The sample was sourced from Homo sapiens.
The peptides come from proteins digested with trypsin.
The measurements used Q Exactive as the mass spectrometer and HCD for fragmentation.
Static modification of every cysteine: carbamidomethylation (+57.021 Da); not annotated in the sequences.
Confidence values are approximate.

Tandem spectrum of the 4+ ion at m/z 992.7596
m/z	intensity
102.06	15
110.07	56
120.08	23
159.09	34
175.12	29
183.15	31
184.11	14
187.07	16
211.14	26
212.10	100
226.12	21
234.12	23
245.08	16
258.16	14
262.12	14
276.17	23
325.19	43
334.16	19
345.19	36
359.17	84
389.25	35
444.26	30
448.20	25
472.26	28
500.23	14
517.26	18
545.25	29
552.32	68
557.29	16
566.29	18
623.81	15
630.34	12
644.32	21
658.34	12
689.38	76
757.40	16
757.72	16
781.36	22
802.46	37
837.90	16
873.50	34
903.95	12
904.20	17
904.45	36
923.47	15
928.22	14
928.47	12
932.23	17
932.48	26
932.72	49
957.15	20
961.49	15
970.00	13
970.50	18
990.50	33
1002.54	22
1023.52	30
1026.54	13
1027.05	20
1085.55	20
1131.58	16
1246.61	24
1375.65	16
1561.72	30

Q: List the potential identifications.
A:
- K(gg)IPNFWVTTFVNHPQVSALLGEEDEEALHYLTR 99%

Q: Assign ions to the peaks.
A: 102.06 immonium E, 110.07 immonium H, 120.08 immonium F, 159.09 immonium W, 175.12 y1+, 183.15 int. IP-CO, 184.11 int. PN-CO, 187.07 int. GE, 211.14 int. IP, 212.10 int. PN, 226.12 int. PQ, 234.12 int. NF-CO, 245.08 int. ED, 258.16 y2-H2O+, 262.12 int. NF, 276.17 y2+, 325.19 int. IPN, 334.16 int. FW, 345.19 y5++, 359.17 int. PNF, 389.25 y3+, 448.20 int. NFW, 472.26 int. IPNF, 545.25 int. PNFW, 552.32 y4+, 557.29 y9-H2O++, 566.29 y9++, 623.81 y10++, 644.32 int. PNFWV, 689.38 y5+, 781.36 y13++, 802.46 y6+, 837.90 y14++, 873.50 y7+, 903.95 y31++++, 904.20 y31++++ M+1, 904.45 y31++++ M+2, 932.23 y32++++, 932.48 y32++++ M+1, 932.72 y32++++ M+2, 990.50 y26+++, 1002.54 y8+, 1023.52 y27+++, 1085.55 y28+++, 1131.58 y9+, 1246.61 y10+, 1375.65 y11+, 1561.72 y13+